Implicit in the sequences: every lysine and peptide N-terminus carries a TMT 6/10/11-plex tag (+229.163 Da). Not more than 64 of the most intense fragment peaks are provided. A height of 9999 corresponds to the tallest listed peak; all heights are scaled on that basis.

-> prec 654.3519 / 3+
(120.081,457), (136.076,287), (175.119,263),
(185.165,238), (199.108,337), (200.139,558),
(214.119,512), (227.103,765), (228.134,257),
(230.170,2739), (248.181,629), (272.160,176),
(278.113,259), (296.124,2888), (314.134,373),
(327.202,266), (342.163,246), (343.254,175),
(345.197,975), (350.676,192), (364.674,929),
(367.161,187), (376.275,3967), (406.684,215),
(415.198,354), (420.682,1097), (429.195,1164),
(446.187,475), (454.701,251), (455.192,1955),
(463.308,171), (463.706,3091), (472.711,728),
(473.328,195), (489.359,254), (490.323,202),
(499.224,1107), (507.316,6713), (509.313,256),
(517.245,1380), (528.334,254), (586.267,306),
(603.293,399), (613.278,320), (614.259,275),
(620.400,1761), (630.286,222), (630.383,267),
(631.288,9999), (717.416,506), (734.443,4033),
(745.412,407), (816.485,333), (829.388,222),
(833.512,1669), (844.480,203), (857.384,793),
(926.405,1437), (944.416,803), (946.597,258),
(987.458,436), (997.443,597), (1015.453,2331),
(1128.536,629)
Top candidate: DGDNPESALVNIMK
Conf.: very strong
Molecular formula: C78[13C]8H143N19[15N]2O28S
Calculated monoisotopic mass: 1960.0341 Da
Error: -0.1 ppm
Intensity explained: 74%
Backbone bonds with an ion: 11 of 13
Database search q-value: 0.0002
From protein: Calcyclin-binding protein (Dmel\CG3226, Q9W3Y3)
Position in protein: 176-189
Stretches of unproven order: G2-D3, P5-E6
Fragment ions:
ion	m/z
internal PE-28	199.11
internal NI-28	200.14
internal VN	214.12
internal PE	227.10
internal NI	228.13
whole tag	230.17
internal SAL	272.16
internal PES-18	296.12
internal PES	314.13
internal LVN	327.20
b1	345.20
y1	376.28
y2	507.32
b3	517.25
a4	603.29
b4-18	613.28
b4-17	614.26
y3	620.40
b4	631.29
y4-17	717.42
y4	734.44
y5-17	816.49
a6	829.39
y5	833.51
b6	857.38
b7-18	926.41
b7	944.42
y6	946.60
a8	987.46
b8-18	997.44
b8	1015.45
b9	1128.54

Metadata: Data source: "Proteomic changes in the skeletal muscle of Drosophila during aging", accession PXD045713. The specimen is from Drosophila melanogaster. The sample: run type: fraction series; strain: w1118; material: thorax (skeletal muscle), male; mixed conditions: age 1 week and 8 weeks; fraction: 13. Protease for the digest: trypsin. Fragmentation was carried out by HCD, with Orbitrap Fusion as the instrument.